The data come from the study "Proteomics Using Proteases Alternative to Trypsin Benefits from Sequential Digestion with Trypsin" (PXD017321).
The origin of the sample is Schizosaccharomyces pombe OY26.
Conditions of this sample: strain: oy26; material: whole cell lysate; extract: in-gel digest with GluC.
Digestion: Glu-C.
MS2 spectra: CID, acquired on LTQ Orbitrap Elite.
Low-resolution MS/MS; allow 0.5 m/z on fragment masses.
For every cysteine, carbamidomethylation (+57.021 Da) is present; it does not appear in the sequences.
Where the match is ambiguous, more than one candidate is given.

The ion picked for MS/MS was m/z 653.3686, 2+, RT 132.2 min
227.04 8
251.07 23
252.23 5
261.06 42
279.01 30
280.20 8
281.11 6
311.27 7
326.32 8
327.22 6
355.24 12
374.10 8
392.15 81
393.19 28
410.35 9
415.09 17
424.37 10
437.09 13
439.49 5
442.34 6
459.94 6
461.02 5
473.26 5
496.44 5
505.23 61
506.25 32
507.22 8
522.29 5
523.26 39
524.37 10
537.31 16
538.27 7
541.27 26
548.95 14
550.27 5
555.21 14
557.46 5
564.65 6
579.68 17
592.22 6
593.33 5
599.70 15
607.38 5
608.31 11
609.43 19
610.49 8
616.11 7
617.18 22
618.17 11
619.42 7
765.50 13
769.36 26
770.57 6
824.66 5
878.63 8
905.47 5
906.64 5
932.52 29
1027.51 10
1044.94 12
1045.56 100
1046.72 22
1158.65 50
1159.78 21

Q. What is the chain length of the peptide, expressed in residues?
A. The peptide is 11 residues long.

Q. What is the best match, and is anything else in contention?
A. VLSQLIDYILE
Chance of being right: 99%

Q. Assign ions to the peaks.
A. y2 (261.06), y3 (374.10), y4 (537.31), y6 (765.50), b5 (541.27), b7 (769.36), b8 (932.52), b9 (1045.56), b10 (1158.65), b4-H2O (410.35), b5-H2O (523.26), b9-H2O (1027.51), b5-H2O 13C (524.37), y4 13C (538.27), b9 13C (1046.72), b10 13C (1159.78)